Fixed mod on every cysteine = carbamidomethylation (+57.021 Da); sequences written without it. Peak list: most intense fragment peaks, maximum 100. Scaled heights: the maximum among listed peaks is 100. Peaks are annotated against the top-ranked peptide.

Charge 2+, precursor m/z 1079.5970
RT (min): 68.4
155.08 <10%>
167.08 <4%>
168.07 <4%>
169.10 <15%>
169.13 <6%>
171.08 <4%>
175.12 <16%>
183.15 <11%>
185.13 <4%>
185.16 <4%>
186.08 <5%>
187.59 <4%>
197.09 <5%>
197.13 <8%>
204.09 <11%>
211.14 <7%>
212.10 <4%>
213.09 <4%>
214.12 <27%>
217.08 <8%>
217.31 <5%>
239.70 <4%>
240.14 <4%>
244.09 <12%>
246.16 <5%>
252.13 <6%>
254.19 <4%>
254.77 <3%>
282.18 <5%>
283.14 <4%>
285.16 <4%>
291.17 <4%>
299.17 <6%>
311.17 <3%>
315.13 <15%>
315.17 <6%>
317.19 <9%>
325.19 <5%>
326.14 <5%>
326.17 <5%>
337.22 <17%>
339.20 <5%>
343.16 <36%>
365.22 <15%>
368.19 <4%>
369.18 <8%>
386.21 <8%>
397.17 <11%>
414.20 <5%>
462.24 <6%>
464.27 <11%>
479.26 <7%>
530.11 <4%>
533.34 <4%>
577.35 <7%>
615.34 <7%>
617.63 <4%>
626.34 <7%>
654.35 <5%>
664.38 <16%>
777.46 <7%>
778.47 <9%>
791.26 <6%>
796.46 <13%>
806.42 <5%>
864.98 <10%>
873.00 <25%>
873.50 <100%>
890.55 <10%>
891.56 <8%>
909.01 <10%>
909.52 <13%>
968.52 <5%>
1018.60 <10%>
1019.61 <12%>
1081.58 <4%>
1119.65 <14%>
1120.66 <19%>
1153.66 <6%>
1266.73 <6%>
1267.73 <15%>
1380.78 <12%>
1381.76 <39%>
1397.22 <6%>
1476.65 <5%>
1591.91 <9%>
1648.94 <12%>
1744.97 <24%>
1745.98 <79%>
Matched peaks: y1 175.12, y2 246.16, y3 317.19, y4 464.27, y5 577.35, y6 664.38, y7 777.46, y8 890.55, y9 1018.60, y10 1119.65, y11 1266.73, y12 1380.78, y16 1744.97, y16²⁺ 873.00, b2 214.12, b3 343.16, b4 414.20, b2-NH3 197.09, b3-NH3 326.14, b4-NH3 397.17, a3 315.17, internal PGP 252.13, internal NEA 315.13, internal PIN 325.19, internal PGPI 365.22, internal PGPIN 479.26, y10 M+1 1120.66
Putative peptide: VNEAPGPINFTQLLSLFAAR
Confidence: 0.99
Monoisotopic mass: 2157.1582 Da; Error: +9.8 ppm; Cleavages seen: 15 of 19; Source protein: Myosin regulatory light chain (A0A9E7YWL6); Position in protein: 104-123; Precursor neutral mass: 2157.179 Da; Specificity: one end was not made by the enzyme; Residues the ladder does not order: V1-N2, P5-I8

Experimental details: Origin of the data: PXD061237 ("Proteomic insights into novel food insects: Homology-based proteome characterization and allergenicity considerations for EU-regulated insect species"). Six edible insect species were profiled by nanoflow LC-MS/MS to build homology-based protein databases and detect allergens. The design compares species rather than treatments. Dried whole insects milled to powder; heterogeneous phase digestion with trypsin after TCEP reduction and IAA alkylation; nano-HPLC C18 (short 12 min or long 92 min gradient), Q Exactive DDA top 10. Sample details: material: dried whole insect powder. Proteins were subjected to digestion with trypsin. Data acquired on Q Exactive HF.